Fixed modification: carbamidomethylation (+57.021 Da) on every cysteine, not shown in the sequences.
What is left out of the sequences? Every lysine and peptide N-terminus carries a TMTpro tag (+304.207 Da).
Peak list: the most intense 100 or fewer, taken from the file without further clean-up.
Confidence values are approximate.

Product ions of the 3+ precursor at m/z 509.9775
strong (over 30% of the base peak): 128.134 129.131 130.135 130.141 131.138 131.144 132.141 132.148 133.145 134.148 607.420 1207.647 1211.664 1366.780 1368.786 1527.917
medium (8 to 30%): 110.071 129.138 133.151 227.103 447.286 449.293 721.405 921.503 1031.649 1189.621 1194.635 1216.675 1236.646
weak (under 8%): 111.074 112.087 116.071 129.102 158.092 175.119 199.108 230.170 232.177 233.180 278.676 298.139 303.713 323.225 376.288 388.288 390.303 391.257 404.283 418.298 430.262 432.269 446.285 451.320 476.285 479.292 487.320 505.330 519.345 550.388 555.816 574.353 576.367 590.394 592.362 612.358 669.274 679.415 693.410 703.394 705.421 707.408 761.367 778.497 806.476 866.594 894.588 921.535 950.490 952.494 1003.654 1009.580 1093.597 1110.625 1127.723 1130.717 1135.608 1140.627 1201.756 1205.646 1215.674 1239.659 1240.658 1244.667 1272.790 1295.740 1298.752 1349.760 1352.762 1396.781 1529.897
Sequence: LTGMVDKR (almost certain, 99%)
Modifications: only the fixed ones
Precursor error: +0.5 ppm
Bonds covered: 7 of 7
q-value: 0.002
Protein match: G1 to S phase transition 1 (Gspt1, M0RC00)
Residues: 234-241
Neutral mass: 1526.911 Da
Termini: one end was not made by the enzyme
Order taken from the database: none
Fragment assignments: 112.09 is immonium R-NH3; 128.13 is tag reporter; 129.13 is tag reporter; 129.14 is tag reporter; 130.14 is tag reporter; 130.14 is tag reporter; 131.14 is tag reporter; 131.14 is tag reporter; 132.14 is tag reporter; 132.15 is tag reporter; 133.15 is tag reporter; 133.15 is tag reporter; 134.15 is tag reporter; 158.09 is y1-NH3; 175.12 is y1; 390.30 is a1; 418.30 is b1; 519.35 is b2; 555.82 is y7^2; 576.37 is b3; 590.39 is y2-NH3; 607.42 is y2; 679.42 is a4; 705.42 is y3-NH3; 707.41 is b4; 806.48 is b5; 921.50 is b6; 1009.58 is y6; 1093.60 is y7-NH3; 1110.63 is y7; 1527.92 is precursor

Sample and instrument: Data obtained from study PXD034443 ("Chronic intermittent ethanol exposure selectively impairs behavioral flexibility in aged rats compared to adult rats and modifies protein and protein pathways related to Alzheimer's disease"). Organism(s): Rattus norvegicus. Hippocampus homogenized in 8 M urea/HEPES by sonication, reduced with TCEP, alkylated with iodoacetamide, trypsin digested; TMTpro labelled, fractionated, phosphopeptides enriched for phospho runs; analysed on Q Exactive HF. Sample conditions: material: hippocampus; time: aged (70 weeks old at start); tmt mix: ethanol gavage and water gavage rats; fraction: 16. Digest: trypsin. The measurements were made on Q Exactive HF.